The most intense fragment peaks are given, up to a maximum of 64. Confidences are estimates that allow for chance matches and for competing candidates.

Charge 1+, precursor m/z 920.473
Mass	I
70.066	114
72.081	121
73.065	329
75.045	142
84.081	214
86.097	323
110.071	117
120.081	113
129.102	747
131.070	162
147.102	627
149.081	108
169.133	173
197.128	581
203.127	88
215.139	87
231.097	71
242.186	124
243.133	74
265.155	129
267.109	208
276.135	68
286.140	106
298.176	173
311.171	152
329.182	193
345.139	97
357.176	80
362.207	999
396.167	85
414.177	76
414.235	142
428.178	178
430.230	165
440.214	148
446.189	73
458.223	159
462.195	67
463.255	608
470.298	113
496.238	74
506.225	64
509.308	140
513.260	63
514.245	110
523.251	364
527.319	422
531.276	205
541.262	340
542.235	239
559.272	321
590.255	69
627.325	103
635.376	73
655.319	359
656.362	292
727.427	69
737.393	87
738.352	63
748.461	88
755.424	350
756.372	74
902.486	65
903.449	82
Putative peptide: TEGGITPVF
Posterior probability: 99%
Modifications: none
Intensity explained: 36%
Cleavages seen: 5 of 8
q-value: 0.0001
Protein match: Sedoheptulokinase (SHPK, Q9UHJ6)
Residues: 108-116
Order taken from the database: T1-E2, V8-F9
Ions assigned: {"362.207": "y3", "463.255": "y4", "541.262": "b6-H2O", "86.097": "immonium L/I", "559.272": "b6", "531.276": "a6", "329.182": "internal GGIT", "298.176": "internal TPV", "430.230": "a5", "458.223": "b5", "440.214": "b5-H2O", "265.155": "y2", "72.081": "immonium V", "70.066": "immonium P", "120.081": "immonium F", "345.139": "b4", "903.449": "precursor-NH3", "357.176": "internal EGGI", "231.097": "b2"}
Probable second peptide in the scan: HEFGAITF, charge 1, m/z 921.45; its peaks: b2 267.109, b3 414.177, b5 542.235, b6 655.319, b7 756.372

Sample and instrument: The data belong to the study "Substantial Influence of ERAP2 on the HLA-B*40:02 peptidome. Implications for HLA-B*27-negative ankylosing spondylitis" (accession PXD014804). Source species: Homo sapiens. Sample details: strain: HMy2.C1R transfected with HLA-B*40:02; material: B lymphoblastoid cells; extract: HLA class I-bound peptides (W6/32 immunoaffinity, acid elution). Which protease was used? None; the peptides were measured undigested. Instrument = Q Exactive; fragmentation = HCD.